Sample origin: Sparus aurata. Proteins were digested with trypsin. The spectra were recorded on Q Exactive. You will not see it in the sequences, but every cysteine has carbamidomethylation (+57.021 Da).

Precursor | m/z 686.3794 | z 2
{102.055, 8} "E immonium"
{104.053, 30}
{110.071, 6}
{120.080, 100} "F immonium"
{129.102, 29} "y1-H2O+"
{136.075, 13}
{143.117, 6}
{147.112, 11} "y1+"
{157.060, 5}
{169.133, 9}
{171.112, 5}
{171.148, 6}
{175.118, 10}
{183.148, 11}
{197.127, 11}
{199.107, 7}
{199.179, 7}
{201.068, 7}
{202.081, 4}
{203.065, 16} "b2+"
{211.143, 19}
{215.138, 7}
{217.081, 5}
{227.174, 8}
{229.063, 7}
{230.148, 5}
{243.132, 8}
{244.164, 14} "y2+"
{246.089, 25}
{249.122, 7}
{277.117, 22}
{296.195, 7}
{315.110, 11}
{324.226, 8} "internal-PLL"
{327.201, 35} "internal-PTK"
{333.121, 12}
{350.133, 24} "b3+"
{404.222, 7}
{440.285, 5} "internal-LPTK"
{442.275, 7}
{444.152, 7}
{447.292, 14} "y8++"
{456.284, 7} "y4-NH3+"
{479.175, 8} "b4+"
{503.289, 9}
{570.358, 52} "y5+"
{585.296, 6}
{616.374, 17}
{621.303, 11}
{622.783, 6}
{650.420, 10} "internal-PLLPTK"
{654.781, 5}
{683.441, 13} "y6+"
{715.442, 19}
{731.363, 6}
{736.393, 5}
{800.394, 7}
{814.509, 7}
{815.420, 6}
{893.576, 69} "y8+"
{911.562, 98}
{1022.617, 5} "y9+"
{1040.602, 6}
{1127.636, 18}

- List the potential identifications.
  1. SDFEPLLPTKPK, firm, 99%

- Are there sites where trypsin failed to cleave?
  Count: 0.